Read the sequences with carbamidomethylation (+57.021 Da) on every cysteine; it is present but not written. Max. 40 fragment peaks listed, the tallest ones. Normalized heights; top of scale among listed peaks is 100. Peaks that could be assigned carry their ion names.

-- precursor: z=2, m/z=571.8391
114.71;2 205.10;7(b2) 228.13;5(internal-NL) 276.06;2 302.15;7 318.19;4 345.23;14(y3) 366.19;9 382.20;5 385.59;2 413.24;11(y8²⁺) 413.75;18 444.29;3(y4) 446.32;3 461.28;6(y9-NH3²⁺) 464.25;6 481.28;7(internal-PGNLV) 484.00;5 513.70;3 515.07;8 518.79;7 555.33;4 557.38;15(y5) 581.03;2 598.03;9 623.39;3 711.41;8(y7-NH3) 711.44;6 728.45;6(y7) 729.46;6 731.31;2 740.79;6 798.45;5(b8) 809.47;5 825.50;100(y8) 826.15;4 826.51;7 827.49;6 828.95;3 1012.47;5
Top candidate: GFLPGNLVGIR
Reliability: almost certain, 99%
Modified residues: none
Mass error: +2.5 ppm
Cleavages seen: 6 of 10
Measured neutral mass: 1141.664 Da
Termini: one end was not made by the enzyme

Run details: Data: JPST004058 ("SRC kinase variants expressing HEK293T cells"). The origin of the sample is Homo sapiens. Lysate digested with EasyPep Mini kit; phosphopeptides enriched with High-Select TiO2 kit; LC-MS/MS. Conditions of this sample: strain: HEK293T; material: cell lysate; extract: TiO2 phosphopeptide enrichment. Peptides were generated by digestion with trypsin.